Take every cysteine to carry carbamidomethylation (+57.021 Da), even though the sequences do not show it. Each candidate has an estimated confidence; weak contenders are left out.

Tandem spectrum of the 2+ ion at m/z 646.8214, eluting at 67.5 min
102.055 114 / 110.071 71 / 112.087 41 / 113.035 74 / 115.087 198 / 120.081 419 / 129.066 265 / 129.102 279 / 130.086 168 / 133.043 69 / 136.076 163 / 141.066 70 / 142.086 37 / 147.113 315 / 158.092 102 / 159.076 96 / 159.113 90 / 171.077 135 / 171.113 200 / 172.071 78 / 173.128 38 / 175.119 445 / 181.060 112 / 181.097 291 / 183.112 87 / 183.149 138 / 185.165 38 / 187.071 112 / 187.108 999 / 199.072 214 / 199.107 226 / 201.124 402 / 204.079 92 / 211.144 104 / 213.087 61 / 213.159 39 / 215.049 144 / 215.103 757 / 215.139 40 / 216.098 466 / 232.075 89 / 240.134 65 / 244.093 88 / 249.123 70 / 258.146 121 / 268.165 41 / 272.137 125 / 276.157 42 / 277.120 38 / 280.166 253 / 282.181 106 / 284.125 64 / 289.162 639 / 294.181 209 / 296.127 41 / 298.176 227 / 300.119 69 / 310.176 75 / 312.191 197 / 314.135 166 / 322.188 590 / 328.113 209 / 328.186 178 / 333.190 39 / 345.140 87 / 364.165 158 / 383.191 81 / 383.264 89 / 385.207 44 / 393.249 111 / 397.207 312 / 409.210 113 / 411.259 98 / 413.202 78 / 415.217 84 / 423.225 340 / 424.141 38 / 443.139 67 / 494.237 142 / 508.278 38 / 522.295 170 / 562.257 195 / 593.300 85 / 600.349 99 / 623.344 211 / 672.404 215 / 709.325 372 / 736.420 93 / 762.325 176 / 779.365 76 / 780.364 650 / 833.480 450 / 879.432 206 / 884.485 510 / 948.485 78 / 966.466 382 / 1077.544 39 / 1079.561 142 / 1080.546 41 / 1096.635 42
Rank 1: TNEDPLTVFEK
Match confidence: 0.99
Modified residues: none | Intensity explained: 22% | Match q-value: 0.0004 | From protein: Small ribosomal subunit protein uS7c (rps7, A0T0K5)
Annotated peaks: 147.113 = y1 | 276.157 = y2 | 423.225 = y3 | 522.295 = y4 | 623.344 = y5 | 736.420 = y6 | 833.480 = y7 | 1077.544 = y9 | 216.098 = b2 | 345.140 = b3 | 129.102 = y1-H2O | 130.086 = y1-NH3 | 258.146 = y2-H2O | 199.072 = b2-NH3 | 328.113 = b3-NH3 | 443.139 = b4-NH3 | 102.055 = imm(E) | 120.081 = imm(F)

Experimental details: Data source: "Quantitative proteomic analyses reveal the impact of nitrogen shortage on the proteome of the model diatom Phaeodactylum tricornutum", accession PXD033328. Sampled organism(s): Phaeodactylum tricornutum. Recorded for this sample: strain: Pt1 CCMP2561; material: cells; time: 7 days. The peptides result from digestion with trypsin. How were the spectra acquired? On Q Exactive HF, using HCD.